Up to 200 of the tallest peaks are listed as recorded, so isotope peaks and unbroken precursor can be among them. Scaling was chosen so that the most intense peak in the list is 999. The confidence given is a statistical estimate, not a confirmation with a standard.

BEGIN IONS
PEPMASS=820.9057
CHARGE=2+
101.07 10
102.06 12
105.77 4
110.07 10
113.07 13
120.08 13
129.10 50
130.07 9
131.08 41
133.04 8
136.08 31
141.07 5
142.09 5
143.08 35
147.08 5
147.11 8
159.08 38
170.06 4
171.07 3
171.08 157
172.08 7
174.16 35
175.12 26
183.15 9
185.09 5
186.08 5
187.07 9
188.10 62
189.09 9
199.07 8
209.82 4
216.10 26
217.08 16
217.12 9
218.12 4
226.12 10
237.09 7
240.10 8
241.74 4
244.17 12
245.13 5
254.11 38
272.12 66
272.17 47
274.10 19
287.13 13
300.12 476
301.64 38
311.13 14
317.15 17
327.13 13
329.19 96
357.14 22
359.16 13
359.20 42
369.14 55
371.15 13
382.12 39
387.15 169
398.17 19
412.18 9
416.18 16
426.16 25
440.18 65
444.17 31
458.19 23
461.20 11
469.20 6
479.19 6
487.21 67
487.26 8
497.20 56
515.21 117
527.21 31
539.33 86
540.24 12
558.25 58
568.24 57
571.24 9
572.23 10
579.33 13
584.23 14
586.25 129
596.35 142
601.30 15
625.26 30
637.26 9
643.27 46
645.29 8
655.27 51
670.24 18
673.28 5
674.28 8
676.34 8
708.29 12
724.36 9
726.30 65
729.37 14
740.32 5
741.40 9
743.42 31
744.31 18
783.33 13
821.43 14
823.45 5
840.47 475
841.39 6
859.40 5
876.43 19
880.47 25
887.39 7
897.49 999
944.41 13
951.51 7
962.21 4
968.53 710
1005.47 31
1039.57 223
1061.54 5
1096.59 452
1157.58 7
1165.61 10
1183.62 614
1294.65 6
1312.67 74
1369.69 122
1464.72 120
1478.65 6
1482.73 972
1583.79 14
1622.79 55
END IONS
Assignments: 102.06 [Imm-E] | 120.08 [Imm-F] | 131.08 [a2] | 141.07 [b2-H2O] | 143.08 [int. AA] | 159.08 [b2] | 171.08 [int. P(+15.99)G] | 172.08 [int. P(+15.99)G 13C] | 175.12 [y1] | 187.07 [int. GE] | 189.09 [int. ES-CO] | 199.07 [int. ES-H2O] | 216.10 [int. SGA] | 217.08 [int. ES] | 226.12 [int. AGP] | 254.11 [b3-H2O] | 272.12 [b3] | 272.17 [y2] | 274.10 [int. GES] | 287.13 [int. SGAA] | 300.12 [int. P(+15.99)GE] | 311.13 [b4-H2O] | 329.19 [y3] | 387.15 [int. P(+15.99)GES] | 440.18 [b5-H2O] | 444.17 [int. P(+15.99)GESG] | 458.19 [b5] | 515.21 [int. P(+15.99)GESGA] | 527.21 [b6-H2O] | 539.33 [y5] | 579.33 [y6-NH3] | 584.23 [b7-H2O] | 596.35 [y6] | 655.27 [b8-H2O] | 673.28 [b8] | 676.34 [y15-H2O^2] | 726.30 [b9-H2O] | 743.42 [y7] | 744.31 [b9] | 783.33 [b10-H2O] | 823.45 [y8-NH3] | 840.47 [y8] | 880.47 [y9-NH3] | 897.49 [y9] | 951.51 [y10-NH3] | 968.53 [y10] | 1039.57 [y11] | 1096.59 [y12] | 1165.61 [y13-H2O] | 1183.62 [y13] | 1294.65 [y14-H2O] | 1312.67 [y14] | 1369.69 [y15] | 1464.72 [y16-H2O] | 1482.73 [y16] | 1583.79 [y17]
Suggested sequence: GTP(+15.99)GESGAAGPFGPLGPR, probability 90%
Molecular formula: C71H109N21O24
Monoisotopic mass: 1639.7954 Da
Bond coverage: 16 of 17
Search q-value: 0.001

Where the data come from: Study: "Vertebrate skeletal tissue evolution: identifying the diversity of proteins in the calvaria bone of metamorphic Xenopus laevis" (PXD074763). The sample under study is from Xenopus laevis. Experimental condition: material: calvaria bone (frontoparietal); time: stage NF60 (metamorphic tadpole). enzyme=trypsin. The experiment used Q Exactive HF-X as its mass spectrometer. The software merged each recognised isotope cluster into one peak at charge 1.